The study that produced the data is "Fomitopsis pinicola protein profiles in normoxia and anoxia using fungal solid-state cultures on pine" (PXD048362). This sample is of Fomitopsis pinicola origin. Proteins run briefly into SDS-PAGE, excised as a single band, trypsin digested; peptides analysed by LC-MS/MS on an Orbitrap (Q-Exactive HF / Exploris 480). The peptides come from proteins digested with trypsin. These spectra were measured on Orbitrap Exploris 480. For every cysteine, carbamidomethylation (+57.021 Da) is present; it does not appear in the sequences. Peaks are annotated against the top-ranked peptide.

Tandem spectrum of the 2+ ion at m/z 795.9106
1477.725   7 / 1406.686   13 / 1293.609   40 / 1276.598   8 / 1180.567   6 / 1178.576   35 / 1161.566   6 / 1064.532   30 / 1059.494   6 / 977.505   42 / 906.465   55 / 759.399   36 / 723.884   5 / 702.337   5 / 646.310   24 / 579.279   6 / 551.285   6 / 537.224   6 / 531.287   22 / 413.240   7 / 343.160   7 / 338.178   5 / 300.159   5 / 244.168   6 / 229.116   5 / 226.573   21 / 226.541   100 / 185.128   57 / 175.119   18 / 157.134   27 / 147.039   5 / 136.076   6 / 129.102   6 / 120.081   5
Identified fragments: y1 (175.119), y4 (531.287), y5 (646.310), y6 (759.399), y7 (906.465), y8 (977.505), y9 (1064.532), y10 (1178.576), y11 (1293.609), y12 (1406.686), y13 (1477.725), b2 (185.128), b4 (413.240), a2 (157.134), internal LD (229.116), internal LDN (343.160), immonium F (120.081)
Match: IALDNSAFLDENIR
Match probability: 0.99
Close rivals: none
Modifications: none
Elemental formula: C69H111N19O24
Mass error: +1.1 ppm
Explained intensity: 68%
Bonds covered: 11 of 13
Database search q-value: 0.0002
Order not fixed by the main ion series: E11-I13